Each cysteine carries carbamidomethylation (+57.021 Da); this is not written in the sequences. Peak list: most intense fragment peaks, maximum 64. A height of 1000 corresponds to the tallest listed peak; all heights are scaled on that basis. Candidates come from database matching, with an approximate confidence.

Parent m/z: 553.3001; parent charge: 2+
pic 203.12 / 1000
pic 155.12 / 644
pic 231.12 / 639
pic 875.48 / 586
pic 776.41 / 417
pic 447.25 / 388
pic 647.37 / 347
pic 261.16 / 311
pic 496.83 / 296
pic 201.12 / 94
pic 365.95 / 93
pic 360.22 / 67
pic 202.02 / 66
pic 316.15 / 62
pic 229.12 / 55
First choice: VMVESISVGGK
Confidence: 0.99
Modified residues: none
Molecular formula: C47H84N12O16S
Calculated monoisotopic mass: 1104.5849 Da
Mass error: +0.7 ppm
Bonds covered: 6 of 10
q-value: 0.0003
Residues whose order the peaks leave open: V1-M2, S5-I6, G9-K11
Fragment assignments:
- y3, 261.16
- y4, 360.22
- y5, 447.25
- y7, 647.37
- y8, 776.41
- y9, 875.48
- b2, 231.12
- a2, 203.12
- SI internal, 201.12
- VE internal, 229.12
- VES internal, 316.15

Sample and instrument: enzyme=trypsin. Mass spectrometer used: Q Exactive.